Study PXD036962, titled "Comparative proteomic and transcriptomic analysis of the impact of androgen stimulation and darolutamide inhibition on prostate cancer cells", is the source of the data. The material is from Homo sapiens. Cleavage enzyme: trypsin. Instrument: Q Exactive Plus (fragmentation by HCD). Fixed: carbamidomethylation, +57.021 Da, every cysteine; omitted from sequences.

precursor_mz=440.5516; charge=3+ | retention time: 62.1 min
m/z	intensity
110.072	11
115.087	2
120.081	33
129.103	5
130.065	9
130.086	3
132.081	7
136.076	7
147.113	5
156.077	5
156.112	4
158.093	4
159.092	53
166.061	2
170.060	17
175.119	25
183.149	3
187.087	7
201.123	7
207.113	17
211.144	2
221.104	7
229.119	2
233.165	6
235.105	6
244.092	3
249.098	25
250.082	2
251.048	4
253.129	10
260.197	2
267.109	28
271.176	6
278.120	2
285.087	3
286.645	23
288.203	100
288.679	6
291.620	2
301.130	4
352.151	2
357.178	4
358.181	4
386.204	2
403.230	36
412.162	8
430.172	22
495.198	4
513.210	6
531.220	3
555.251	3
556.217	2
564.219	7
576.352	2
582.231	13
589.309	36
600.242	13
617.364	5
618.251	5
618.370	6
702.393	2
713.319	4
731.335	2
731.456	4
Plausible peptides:
  EHYTSLWDLR [very high, 99%]
Formula: C60H86N16O18
Theoretical neutral mass: 1318.6306 Da
Intensity explained: 65%
From protein: Metalloreductase STEAP2 (STEAP2, Q8NFT2)
Annotated peaks:
110.072	11	immonium H
115.087	2	n/a
120.081	33	n/a
129.103	5	n/a
130.065	9	n/a
130.086	3	n/a
132.081	7	n/a
136.076	7	immonium Y
147.113	5	n/a
156.077	5	n/a
156.112	4	n/a
158.093	4	y1-17
159.092	53	immonium W
166.061	2	n/a
170.060	17	n/a
175.119	25	y1
183.149	3	n/a
187.087	7	n/a
201.123	7	int SL
207.113	17	n/a
211.144	2	n/a
221.104	7	n/a
229.119	2	int DL
233.165	6	n/a
235.105	6	n/a
244.092	3	n/a
249.098	25	b2-18
250.082	2	n/a
251.048	4	n/a
253.129	10	n/a
260.197	2	n/a
267.109	28	b2
271.176	6	y2-17
278.120	2	n/a
285.087	3	n/a
286.645	23	y4-17(2+)
288.203	100	y2
288.679	6	n/a
291.620	2	n/a
301.130	4	int HY
352.151	2	int YTS
357.178	4	n/a
358.181	4	n/a
386.204	2	y3-17
403.230	36	y3
412.162	8	b3-18
430.172	22	b3
495.198	4	n/a
513.210	6	b4-18
531.220	3	b4
555.251	3	n/a
556.217	2	n/a
564.219	7	n/a
576.352	2	n/a
582.231	13	n/a
589.309	36	y4
600.242	13	b5-18
617.364	5	n/a
618.251	5	b5
618.370	6	n/a
702.393	2	y5
713.319	4	b6-18
731.335	2	b6
731.456	4	n/a